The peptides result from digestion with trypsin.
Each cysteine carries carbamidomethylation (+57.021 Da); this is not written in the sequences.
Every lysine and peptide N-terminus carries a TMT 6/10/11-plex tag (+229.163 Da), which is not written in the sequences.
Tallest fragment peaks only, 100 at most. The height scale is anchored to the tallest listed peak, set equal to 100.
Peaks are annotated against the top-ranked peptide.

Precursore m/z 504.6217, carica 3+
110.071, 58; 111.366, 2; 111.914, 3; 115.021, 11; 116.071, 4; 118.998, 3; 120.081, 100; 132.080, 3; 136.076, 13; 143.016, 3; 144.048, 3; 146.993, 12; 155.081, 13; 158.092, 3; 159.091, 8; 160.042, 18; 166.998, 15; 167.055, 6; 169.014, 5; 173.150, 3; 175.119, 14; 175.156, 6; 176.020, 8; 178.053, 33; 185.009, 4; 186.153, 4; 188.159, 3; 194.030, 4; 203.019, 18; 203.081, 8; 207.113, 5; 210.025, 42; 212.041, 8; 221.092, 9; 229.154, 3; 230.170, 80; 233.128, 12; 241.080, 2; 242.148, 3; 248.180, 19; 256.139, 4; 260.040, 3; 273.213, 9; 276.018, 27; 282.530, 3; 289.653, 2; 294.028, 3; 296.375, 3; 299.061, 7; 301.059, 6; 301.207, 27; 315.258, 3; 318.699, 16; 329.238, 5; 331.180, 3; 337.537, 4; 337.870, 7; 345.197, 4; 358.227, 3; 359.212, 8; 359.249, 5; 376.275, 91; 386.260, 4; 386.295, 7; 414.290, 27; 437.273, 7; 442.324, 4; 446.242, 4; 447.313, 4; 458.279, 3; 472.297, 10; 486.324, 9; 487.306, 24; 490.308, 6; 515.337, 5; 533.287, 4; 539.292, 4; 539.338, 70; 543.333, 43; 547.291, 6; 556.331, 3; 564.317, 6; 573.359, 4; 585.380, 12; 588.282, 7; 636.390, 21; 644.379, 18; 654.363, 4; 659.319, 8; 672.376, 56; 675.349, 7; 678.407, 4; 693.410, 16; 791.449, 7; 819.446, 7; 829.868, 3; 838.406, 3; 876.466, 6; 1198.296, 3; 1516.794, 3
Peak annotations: y1 (376.275); y2 (539.338); y3 (636.390); y3++ (318.699); y4 (693.410); b1 (301.207); b2 (414.290); b3 (543.333); b4 (672.376); b5 (819.446); b6 (876.466); y1-NH3 (359.249); b4-H2O (654.363); a1 (273.213); a2 (386.295); a3 (515.337); a4 (644.379); a5 (791.449); internal GP (155.081); immonium F (120.081); immonium Y (136.076); intact tag (230.170)
Candidate: AIEEFGPYK (almost certain, 99%)
Mods: only the fixed ones | Elemental formula: C66[13C]8H112N12[15N]2O19 | Bonds covered: 8 of 8